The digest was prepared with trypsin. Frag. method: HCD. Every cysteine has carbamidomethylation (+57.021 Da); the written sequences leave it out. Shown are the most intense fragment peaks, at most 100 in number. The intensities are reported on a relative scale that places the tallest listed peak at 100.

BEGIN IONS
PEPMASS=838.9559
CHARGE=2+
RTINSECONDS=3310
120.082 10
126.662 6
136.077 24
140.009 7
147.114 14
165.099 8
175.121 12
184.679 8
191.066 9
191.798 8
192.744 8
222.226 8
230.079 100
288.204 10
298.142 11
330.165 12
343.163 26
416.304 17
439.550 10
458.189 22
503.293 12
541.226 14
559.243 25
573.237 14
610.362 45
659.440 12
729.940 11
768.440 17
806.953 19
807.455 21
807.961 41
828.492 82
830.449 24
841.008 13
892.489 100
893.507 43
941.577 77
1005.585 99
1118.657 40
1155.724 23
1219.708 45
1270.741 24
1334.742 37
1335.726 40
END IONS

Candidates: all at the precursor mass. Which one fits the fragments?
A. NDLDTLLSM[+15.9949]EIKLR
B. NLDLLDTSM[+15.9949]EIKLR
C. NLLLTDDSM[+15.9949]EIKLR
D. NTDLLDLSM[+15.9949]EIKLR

A

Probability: 0.99
Peaks accounted for:
m/z 175.12: y1
m/z 230.08: b2
m/z 288.20: y2
m/z 330.17: int LDT
m/z 343.16: b3
m/z 416.30: y3
m/z 458.19: b4
m/z 503.29: y8^2
m/z 541.23: b5-H2O
m/z 559.24: b5
m/z 610.36: y10^2
m/z 806.95: p-CH4SO^2
m/z 807.46: p-CH4SO^2 M+1
m/z 828.49: y7-CH4SO
m/z 830.45: p-NH3^2
m/z 892.49: y7
m/z 941.58: y8-CH4SO
m/z 1005.59: y8
m/z 1118.66: y9
m/z 1219.71: y10
m/z 1270.74: y11-CH4SO
m/z 1334.74: y11